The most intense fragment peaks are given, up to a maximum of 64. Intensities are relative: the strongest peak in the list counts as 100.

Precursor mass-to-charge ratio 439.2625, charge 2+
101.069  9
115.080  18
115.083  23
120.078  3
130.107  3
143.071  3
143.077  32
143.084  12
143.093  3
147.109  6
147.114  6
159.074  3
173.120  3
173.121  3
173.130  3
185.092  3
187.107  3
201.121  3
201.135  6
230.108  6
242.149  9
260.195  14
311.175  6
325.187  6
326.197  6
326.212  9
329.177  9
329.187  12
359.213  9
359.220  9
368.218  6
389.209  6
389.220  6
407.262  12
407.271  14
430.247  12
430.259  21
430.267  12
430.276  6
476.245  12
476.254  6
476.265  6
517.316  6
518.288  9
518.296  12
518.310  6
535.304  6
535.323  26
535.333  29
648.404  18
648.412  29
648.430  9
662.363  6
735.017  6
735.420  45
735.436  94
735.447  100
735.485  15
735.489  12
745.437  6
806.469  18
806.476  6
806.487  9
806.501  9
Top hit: AASLQFIK [very high]
Modifications: none; Molecular formula: C41H68N10O11; Calculated mass: 876.5069 Da; Precursor error: +4.0 ppm; Matched intensity: 30%; Measured neutral mass: 876.510 Da; Termini: one end was not made by the enzyme; Order not fixed by the main ion series: none
Marked peaks:
101.069  9 immonium Q
115.080  18 ?
115.083  23 ?
120.078  3 immonium F
130.107  3 ?
143.071  3 ?
143.077  32 ?
143.084  12 ?
143.093  3 ?
147.109  6 ?
147.114  6 y1
159.074  3 ?
173.120  3 ?
173.121  3 ?
173.130  3 ?
185.092  3 ?
187.107  3 ?
201.121  3 ?
201.135  6 ?
230.108  6 ?
242.149  9 ?
260.195  14 y2
311.175  6 ?
325.187  6 b4-H2O
326.197  6 ?
326.212  9 ?
329.177  9 ?
329.187  12 ?
359.213  9 ?
359.220  9 y6-H2O^2
368.218  6 y6^2
389.209  6 ?
389.220  6 ?
407.262  12 y3
407.271  14 ?
430.247  12 ?
430.259  21 precursor-H2O^2
430.267  12 ?
430.276  6 ?
476.245  12 int SLQF
476.254  6 ?
476.265  6 ?
517.316  6 ?
518.288  9 ?
518.296  12 y4-NH3
518.310  6 ?
535.304  6 ?
535.323  26 y4
535.333  29 ?
648.404  18 y5
648.412  29 ?
648.430  9 ?
662.363  6 ?
735.017  6 ?
735.420  45 ?
735.436  94 y6
735.447  100 ?
735.485  15 ?
735.489  12 ?
745.437  6 ?
806.469  18 ?
806.476  6 y7
806.487  9 ?
806.501  9 ?

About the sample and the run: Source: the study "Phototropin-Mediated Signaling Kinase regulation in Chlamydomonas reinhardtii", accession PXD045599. The sample comes from Chlamydomonas reinhardtii. Cell lysis, methanol-chloroform precipitation, trypsin digestion, C18 cleanup, Fe-IMAC phosphopeptide enrichment, nanoUPLC C18 separation, TripleTOF 5600, label-free. Enzyme used for proteolysis: trypsin. Which instrument? TripleTOF 5600.